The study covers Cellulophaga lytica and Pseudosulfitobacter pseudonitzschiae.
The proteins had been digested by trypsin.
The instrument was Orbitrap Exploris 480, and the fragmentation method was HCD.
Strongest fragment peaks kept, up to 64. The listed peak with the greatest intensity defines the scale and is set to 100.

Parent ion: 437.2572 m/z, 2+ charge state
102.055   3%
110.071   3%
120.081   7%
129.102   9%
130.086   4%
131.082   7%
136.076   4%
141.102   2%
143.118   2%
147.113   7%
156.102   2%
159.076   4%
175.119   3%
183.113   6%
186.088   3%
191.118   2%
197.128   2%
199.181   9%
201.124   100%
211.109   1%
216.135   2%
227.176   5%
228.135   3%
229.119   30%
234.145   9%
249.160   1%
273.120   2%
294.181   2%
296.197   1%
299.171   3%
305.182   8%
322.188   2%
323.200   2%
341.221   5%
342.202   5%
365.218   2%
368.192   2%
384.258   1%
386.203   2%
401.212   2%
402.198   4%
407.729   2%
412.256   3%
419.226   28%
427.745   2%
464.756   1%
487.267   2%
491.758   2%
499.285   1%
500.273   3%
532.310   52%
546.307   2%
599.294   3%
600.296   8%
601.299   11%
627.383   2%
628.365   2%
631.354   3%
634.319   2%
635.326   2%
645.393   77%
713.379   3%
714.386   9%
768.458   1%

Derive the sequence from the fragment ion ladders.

The precursor m/z of 437.2572 at charge 2+ translates to a neutral mass of 872.500 Da.

y series read C-terminus first; origin at water plus a proton (19.018):
y1 147.113: +128.095 = K
y2 234.145: +87.032 = S
y3 305.182: +71.037 = A
y4 419.226: +114.044 = N
y5 532.310: +113.084 = L/I
y6 645.393: +113.083 = L/I
Going from the last y ion to the whole peptide (MH+): 228.11 = a gap that fits D + L/I, or E + V (order open)

The b ions, taken from the N-terminus, build up from a proton (1.007):
b2 229.119: +228.112 = a gap that fits D + L/I, or E + V, or M + P (order open)
b3 342.202: +113.083 = L/I

So far the sequence reads <gap 228.112>LLNASK, with masses in place of the unread parts. Each L may be isoleucine.

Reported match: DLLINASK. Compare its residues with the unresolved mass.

- DL: calculated 228.111, observed 228.112
Calculated mass 872.497 Da; observed 872.500 Da.

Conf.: very high
Interpreted peaks: 129.102 [y1-H2O] | 130.086 [y1-NH3] | 131.082 [internal AS-CO] | 147.113 [y1] | 159.076 [internal AS] | 186.088 [internal NA] | 199.181 [internal LL-CO] | 201.124 [a2] | 211.109 [b2-H2O] | 216.135 [y2-H2O] | 227.176 [internal LL] | 228.135 [internal IN] | 229.119 [b2] | 234.145 [y2] | 273.120 [internal NAS] | 299.171 [internal INA] | 305.182 [y3] | 323.200 [y6^2] | 341.221 [internal LIN] | 342.202 [b3] | 386.203 [internal INAS] | 401.212 [y4-H2O] | 402.198 [y4-NH3] | 412.256 [internal LINA] | 419.226 [y4] | 532.310 [y5] | 627.383 [y6-H2O] | 628.365 [y6-NH3] | 645.393 [y6]